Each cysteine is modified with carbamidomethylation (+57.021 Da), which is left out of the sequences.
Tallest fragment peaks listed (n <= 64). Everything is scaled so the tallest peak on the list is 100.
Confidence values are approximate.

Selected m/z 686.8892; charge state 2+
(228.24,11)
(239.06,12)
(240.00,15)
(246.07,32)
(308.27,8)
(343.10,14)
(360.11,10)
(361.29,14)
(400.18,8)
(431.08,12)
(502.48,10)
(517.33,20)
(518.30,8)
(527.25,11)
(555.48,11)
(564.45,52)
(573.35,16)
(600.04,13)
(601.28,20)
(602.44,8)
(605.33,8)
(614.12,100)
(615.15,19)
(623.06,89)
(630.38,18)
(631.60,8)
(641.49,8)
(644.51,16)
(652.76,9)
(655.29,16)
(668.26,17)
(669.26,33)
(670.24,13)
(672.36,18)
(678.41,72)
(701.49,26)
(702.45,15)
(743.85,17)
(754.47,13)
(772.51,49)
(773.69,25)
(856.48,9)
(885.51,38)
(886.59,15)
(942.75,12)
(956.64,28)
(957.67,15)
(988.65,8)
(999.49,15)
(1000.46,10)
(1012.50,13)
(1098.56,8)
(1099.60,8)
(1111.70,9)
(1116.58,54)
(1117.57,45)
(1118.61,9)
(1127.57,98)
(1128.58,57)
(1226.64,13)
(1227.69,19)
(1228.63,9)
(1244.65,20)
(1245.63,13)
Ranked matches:
1. KQCALAALRDVK | 0.99
Modifications: only the fixed ones
Organism: Mus musculus
Measured neutral mass: 1371.764 Da
Order not fixed by the main ion series: none
What each peak is: 228.24 -> y2-H2O, 239.06 -> b2-H2O, 246.07 -> y2, 361.29 -> y3, 400.18 -> b3-NH3, 517.33 -> y4, 518.30 -> y4 isotope, 564.45 -> b10++, 573.35 -> a5, 601.28 -> b5, 602.44 -> b5 isotope, 614.12 -> b11++ or y11-H2O++, 623.06 -> y11++, 630.38 -> y5, 655.29 -> b6-NH3, 672.36 -> b6, 701.49 -> y6, 702.45 -> y6 isotope, 754.47 -> y7-H2O, 772.51 -> y7, 773.69 -> y7 isotope, 856.48 -> b8, 885.51 -> y8, 886.59 -> y8 isotope, 956.64 -> y9, 957.67 -> y9 isotope, 1012.50 -> b9, 1098.56 -> y10-H2O, 1116.58 -> y10, 1117.57 -> y10 isotope, 1127.57 -> b10, 1128.58 -> b10 isotope, 1226.64 -> b11, 1227.69 -> y11-NH3, 1228.63 -> y11-NH3 isotope, 1244.65 -> y11, 1245.63 -> y11 isotope

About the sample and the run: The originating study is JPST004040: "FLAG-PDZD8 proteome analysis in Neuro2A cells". Source species: Mus musculus. Sample details: strain: Neuro2A; material: cells; extract: anti-FLAG immunoprecipitate, SDS-PAGE gel. Proteins were subjected to digestion with trypsin. Data acquired on LTQ Orbitrap. Fragment masses are of low resolution, good to about 0.5 m/z.